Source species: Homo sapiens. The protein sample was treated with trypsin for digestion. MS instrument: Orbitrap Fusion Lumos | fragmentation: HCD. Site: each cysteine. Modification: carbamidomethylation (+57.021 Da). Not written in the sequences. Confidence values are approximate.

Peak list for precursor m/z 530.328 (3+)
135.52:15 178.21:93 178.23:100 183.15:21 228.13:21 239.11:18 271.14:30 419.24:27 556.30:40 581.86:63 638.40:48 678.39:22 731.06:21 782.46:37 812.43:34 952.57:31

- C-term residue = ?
  R, that is, arginine.

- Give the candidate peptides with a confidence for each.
  AK(+114.04)LPLGLLLHPFR (confidence 0.99)

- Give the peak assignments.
  419.24 = y3 | 556.30 = y4 | 581.86 = y10^2 | 638.40 = y11^2 | 782.46 = y6 | 952.57 = y8

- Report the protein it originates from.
  Protein transport protein Sec24B (SEC24B, O95487), residues 577 to 589.

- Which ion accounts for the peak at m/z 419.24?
  The annotation at m/z 419.24 is y3, which stands for the last 3 residues (PFR), charge 1+.

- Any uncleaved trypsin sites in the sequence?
  No.

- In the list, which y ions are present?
  y3, y4, y6, y8, y10 and y11.